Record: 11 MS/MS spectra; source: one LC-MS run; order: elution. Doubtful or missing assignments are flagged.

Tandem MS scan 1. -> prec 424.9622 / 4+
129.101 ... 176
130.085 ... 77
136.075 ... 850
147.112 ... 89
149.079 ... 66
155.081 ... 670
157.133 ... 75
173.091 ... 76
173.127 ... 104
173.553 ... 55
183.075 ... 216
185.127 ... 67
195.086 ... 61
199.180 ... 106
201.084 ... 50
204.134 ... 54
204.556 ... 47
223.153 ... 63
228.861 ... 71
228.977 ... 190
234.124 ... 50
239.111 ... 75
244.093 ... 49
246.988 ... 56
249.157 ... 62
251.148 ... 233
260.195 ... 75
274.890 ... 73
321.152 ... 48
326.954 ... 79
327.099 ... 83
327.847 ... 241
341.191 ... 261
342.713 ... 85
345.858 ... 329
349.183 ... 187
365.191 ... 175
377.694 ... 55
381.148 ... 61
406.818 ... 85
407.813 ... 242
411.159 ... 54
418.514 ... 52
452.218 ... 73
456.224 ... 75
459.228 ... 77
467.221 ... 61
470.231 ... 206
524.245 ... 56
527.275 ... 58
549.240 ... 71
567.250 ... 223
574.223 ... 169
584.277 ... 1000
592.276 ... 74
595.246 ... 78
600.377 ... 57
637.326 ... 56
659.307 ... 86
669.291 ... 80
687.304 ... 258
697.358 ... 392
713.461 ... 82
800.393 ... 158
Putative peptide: EALLHTDGYINEHGK (confidence 99%)
Calculated monoisotopic mass: 1695.8216 Da
Bonds covered: 8 of 14
Order not shown by the fragments: E1-A2, L3-D7, G8-Y9
Assignments:
y1-H2O 129.101
y1-NH3 130.085
imm Y 136.075
y1 147.112
internal-AL-CO 157.133
a2 173.091
b2-H2O 183.075
internal-AL 185.127
internal-HG 195.086
b2 201.084
y2 204.134
internal-LH-CO 223.153
internal-HT 239.111
internal-NE 244.093
internal-LH 251.148
y3 341.191
y6²⁺ 349.183
internal-NEH 381.148
internal-HTDG 411.159
y4-H2O 452.218
y8²⁺ 459.228
internal-LHTD 467.221
y4 470.231
y5-NH3 567.250
y5 584.277
y6 697.358

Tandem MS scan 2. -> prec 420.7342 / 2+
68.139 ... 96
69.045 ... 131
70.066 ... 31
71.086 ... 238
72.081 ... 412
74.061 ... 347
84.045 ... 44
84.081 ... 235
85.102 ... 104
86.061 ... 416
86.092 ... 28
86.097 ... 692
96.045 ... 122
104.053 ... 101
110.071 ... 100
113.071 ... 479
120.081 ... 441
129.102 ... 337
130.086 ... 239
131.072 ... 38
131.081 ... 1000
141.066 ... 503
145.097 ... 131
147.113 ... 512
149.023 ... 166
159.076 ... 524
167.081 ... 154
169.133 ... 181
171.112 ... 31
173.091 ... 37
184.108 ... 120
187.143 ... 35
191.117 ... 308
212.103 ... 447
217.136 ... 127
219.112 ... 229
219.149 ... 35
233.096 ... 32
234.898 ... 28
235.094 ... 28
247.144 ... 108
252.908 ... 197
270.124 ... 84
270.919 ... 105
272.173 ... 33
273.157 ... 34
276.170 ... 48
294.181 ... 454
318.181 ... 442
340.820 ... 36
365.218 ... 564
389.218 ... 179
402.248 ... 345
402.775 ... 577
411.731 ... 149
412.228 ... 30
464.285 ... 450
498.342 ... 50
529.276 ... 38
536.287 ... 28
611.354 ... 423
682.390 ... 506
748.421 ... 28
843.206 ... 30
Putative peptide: GTAFVAFK (confidence 99%)
Calculated monoisotopic mass: 839.4541 Da
Bonds covered: 6 of 7
Order not shown by the fragments: G1-T2
Assignments:
imm V 72.081
imm T 74.061
imm K-NH3 84.081
imm F 120.081
y1-H2O 129.102
y1-NH3 130.086
a2 131.081
b2-H2O 141.066
internal-TA-CO 145.097
y1 147.113
b2 159.076
internal-VA 171.112
internal-TA 173.091
internal-AF-CO 191.117
b3-H2O 212.103
internal-AF 219.112
internal-FV-CO 219.149
internal-FV 247.144
y2-H2O 276.170
y2 294.181
internal-AFV 318.181
y3 365.218
internal-AFVA 389.218
prec-H2O²⁺ 411.731
y4 464.285
b6-H2O 529.276
y5 611.354
y6 682.390

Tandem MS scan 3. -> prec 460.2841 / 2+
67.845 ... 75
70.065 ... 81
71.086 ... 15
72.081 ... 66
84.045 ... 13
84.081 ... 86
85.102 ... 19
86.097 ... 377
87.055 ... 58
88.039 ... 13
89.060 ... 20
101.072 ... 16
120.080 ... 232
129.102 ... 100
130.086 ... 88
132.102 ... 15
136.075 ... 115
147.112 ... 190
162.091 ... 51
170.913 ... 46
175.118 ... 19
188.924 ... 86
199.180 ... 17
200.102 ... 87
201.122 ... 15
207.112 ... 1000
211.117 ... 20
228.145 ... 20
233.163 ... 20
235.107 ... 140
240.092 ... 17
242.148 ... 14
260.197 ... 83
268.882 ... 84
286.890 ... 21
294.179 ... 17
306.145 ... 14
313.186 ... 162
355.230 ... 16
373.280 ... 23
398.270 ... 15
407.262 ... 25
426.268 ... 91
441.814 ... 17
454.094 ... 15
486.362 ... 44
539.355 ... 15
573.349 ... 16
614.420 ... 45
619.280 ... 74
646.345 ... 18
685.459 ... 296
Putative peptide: SFAQLIIK (confidence 99%)
Calculated monoisotopic mass: 918.5539 Da
Bonds covered: 6 of 7
Order not shown by the fragments: S1-F2
Assignments:
imm Q-NH3 84.045
imm K-NH3 84.081
imm L/I 86.097
imm Q 101.072
imm F 120.080
y1-H2O 129.102
y1-NH3 130.086
y1 147.112
internal-AQ 200.102
a2 207.112
b2 235.107
internal-QL 242.148
y2 260.197
b3 306.145
internal-AQL 313.186
internal-QLI 355.230
y3 373.280
internal-AQLI 426.268
y4 486.362
y5 614.420
y6 685.459

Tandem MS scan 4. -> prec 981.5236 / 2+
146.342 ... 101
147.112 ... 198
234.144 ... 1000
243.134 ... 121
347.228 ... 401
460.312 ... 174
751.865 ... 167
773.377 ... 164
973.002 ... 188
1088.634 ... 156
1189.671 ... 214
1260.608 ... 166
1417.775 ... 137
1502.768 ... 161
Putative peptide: NSGSSLNLTKEELELISK (confidence 90%)
Calculated monoisotopic mass: 1961.0317 Da
Bonds covered: 6 of 17
Order not shown by the fragments: N1-L8, T9-E12, L13-E14
Assignments:
y1 147.112
y2 234.144
internal-EL 243.134
y3 347.228
y4 460.312
b14²⁺ 751.865
b8 773.377
prec-NH3²⁺ 973.002
y10 1189.671
b12 1260.608

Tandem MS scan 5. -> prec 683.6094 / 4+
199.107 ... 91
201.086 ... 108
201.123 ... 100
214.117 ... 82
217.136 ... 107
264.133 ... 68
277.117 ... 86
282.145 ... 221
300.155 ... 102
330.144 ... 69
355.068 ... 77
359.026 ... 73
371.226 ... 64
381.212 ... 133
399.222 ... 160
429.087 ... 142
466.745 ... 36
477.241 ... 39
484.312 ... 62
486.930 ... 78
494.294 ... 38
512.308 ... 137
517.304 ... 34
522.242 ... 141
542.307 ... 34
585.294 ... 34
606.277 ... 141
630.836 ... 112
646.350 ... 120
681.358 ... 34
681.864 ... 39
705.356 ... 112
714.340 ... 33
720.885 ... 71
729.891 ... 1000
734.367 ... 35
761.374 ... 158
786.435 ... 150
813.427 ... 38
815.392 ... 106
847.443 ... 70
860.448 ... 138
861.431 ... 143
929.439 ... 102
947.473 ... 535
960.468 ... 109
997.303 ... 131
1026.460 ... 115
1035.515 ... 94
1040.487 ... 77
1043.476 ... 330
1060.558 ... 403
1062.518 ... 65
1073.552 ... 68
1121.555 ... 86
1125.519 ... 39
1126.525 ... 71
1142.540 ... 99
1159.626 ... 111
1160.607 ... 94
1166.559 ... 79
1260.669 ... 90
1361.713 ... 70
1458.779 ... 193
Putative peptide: EAFEDKINNVIPTTVLSVDEQNKK (confidence 99%)
Calculated monoisotopic mass: 2730.4076 Da
Bonds covered: 12 of 23
Order not shown by the fragments: E1-A2, F3-V10, Q21-K24
Assignments:
internal-PT 199.107
b2 201.086
internal-TV 201.123
internal-NV 214.117
internal-FE 277.117
internal-PTT-H2O 282.145
internal-PTT 300.155
b3-H2O 330.144
internal-PTTV 399.222
y13³⁺ 486.930
internal-PTTVL 512.308
y4 517.304
b9-H2O²⁺ 522.242
y11²⁺ 630.836
y5 646.350
y12²⁺ 681.358
y12²⁺ M+1 681.864
y13-H2O²⁺ 720.885
y13²⁺ 729.891
y6 761.374
y14²⁺ 786.435
b7-H2O 815.392
y7 860.448
b8-H2O 929.439
y8 947.473
b9-H2O 1043.476
y9 1060.558
b10-H2O 1142.540
y10 1159.626
y11 1260.669
y12 1361.713
y13 1458.779

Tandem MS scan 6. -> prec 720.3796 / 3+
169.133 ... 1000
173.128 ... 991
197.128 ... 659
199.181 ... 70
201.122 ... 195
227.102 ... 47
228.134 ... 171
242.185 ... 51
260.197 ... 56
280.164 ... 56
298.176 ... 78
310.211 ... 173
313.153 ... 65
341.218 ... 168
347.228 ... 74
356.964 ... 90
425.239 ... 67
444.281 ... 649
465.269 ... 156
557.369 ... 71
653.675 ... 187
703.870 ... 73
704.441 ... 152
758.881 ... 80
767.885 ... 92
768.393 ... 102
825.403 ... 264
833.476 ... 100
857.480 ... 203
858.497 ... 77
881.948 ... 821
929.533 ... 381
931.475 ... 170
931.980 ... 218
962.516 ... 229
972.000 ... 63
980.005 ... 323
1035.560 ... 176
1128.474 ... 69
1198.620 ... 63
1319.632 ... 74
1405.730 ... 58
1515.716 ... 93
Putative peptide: SLPVIDESNNKEEFLPSLK (confidence 99%)
Calculated monoisotopic mass: 2158.1158 Da
Bonds covered: 12 of 18
Order not shown by the fragments: S1-L2, S8-K11, E13-F14, L18-K19
Assignments:
internal-PV-CO 169.133
a2 173.128
internal-PV 197.128
b2 201.122
y2-H2O 242.185
y2 260.197
b3-H2O 280.164
b3 298.176
internal-LPV 310.211
y3 347.228
internal-PVID 425.239
y4 444.281
y5 557.369
y17³⁺ 653.675
y13-H2O²⁺ 758.881
y13²⁺ 767.885
y13²⁺ M+1 768.393
y14²⁺ 825.403
y7 833.476
y15²⁺ 881.948
y16²⁺ 931.475
y16²⁺ M+1 931.980
y8 962.516
y17²⁺ 980.005
y12 1405.730

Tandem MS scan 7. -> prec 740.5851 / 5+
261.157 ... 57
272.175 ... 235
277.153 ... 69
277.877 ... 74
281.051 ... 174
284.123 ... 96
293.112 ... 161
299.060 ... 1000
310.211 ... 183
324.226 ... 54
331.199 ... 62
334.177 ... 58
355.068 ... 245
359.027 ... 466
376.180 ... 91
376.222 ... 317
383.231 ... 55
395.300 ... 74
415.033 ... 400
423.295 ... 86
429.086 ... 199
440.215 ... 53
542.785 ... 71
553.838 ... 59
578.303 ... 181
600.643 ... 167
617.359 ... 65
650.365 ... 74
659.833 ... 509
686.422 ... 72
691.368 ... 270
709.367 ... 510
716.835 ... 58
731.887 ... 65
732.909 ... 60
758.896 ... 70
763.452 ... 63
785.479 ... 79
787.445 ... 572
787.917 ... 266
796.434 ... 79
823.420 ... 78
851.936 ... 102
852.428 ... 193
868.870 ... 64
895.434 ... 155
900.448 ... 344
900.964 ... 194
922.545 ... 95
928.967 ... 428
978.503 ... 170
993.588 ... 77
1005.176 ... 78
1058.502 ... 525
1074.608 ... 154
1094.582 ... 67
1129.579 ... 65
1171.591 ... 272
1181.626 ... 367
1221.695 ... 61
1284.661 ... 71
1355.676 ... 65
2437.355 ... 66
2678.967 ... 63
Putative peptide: VLYLGAASGTSVSHVSDVVGPEGVVYAVEFSHRPGR (confidence 90%)
Calculated monoisotopic mass: 3697.8853 Da
Bonds covered: 11 of 35
Order not shown by the fragments: V1-Y3, L4-A6, A7-V18, E22-G23, V28-R36
Assignments:
internal-GPE 284.123
internal-YLG 334.177
b3 376.222
y9²⁺ 542.785
y10²⁺ 578.303
y16³⁺ 600.643
b6 617.359
y11²⁺ 659.833
y6-H2O 691.368
y12²⁺ 709.367
y13²⁺ 758.896
y15²⁺ 851.936
y16²⁺ 900.448
y17²⁺ 928.967
y18²⁺ 978.503

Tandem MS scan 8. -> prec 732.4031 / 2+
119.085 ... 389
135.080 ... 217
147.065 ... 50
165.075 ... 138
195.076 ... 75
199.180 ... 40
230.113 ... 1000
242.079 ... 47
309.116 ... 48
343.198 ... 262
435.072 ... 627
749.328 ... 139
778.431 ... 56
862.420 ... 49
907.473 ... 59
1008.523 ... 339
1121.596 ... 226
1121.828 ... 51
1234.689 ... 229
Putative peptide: TQIITEFEEIIK (confidence 90%)
Calculated monoisotopic mass: 1462.7919 Da
Bonds covered: 5 of 11
Order not shown by the fragments: T1-Q2, F7-K12
Assignments:
b2 230.113
b3 343.198
y6 778.431
y7 907.473
y8 1008.523
y9 1121.596
y10 1234.689

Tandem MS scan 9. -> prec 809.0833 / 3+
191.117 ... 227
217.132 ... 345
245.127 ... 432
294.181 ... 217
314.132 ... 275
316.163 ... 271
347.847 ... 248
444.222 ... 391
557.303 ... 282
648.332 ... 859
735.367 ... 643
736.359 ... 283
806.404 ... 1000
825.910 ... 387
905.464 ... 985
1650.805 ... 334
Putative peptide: AFPFAQIPASVYEVHMETLFK (confidence 60%); other (confidence 40%)
Assignments:
a2 191.117
y2 294.181
b3 316.163
y7-H2O²⁺ 444.222
internal-PFAQI 557.303
y14²⁺ 825.910
y7 905.464
y14 1650.805

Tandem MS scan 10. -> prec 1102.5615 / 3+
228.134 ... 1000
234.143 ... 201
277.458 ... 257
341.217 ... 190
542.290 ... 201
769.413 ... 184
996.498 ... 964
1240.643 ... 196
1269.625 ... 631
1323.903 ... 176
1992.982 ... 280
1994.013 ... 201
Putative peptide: NIINSNIGPMLFPPNHLDINVEDIMAAQSK (confidence 60%); other (confidence 40%)
Assignments:
b2 228.134
y2 234.143
b3 341.217
b5 542.290
b7 769.413
y18²⁺ 996.498

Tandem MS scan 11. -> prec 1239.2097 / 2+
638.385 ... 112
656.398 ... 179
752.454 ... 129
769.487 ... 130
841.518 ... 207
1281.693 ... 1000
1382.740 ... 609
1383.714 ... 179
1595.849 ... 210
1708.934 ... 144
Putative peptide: QIITTVLLNVTPPDMPGINLISK (confidence 90%)
Calculated monoisotopic mass: 2476.3975 Da
Bonds covered: 6 of 22
Order not shown by the fragments: Q1-V6, N9-V10, P12-M15, P16-K23
Assignments:
b6-H2O 638.385
b6 656.398
b7-NH3 752.454
b7 769.487
y8 841.518
y12 1281.693
y13 1382.740
y15 1595.849
y16 1708.934

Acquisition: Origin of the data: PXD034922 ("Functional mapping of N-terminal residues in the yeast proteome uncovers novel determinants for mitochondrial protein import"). Sample origin: Saccharomyces cerevisiae. Sample details: strain: BY4741; material: cells; genotype: NAT3-protein A tagged; treatment: bait Nat3p (NatB); extract: IgG affinity purification of translating ribosomes (sel-TRAP). Proteolysis: trypsin. Which instrument and fragmentation? Q Exactive and HCD.